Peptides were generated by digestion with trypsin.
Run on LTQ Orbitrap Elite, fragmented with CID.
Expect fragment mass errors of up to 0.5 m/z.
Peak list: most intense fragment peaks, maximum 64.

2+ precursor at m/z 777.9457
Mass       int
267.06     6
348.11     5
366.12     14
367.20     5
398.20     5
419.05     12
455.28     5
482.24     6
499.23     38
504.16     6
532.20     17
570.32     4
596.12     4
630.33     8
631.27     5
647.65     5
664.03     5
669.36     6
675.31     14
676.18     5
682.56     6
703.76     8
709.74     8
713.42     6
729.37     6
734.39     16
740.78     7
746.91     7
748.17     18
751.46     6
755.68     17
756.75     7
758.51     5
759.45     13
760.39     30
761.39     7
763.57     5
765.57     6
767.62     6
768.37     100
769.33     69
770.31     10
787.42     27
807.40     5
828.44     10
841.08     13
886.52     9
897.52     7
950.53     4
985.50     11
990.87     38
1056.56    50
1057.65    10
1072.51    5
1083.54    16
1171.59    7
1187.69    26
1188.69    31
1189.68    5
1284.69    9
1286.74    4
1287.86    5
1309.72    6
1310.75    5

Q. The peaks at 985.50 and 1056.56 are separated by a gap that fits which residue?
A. The gap equals 71.06 and corresponds to alanine (A), which has a residue mass of 71.04.

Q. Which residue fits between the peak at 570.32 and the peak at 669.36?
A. Delta = 99.04; match: valine (V) (residue mass 99.07).

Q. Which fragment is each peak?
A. 787.42 y7 | 886.52 y8 | 985.50 y9 | 1056.56 y10 | 1171.59 y11 | 1284.69 y12 | 499.23 b4 | 570.32 b5 | 669.36 b6 | 768.37 b7 | 1083.54 b10 | 455.28 y4-NH3 | 366.12 b3-H2O | 482.24 b4-NH3 | 751.46 b7-NH3 | 1057.65 y10 13C

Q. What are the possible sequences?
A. NRLDAVVPFAPLSR (prob. 0.99)

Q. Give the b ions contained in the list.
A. b4, b5, b6, b7 and b10.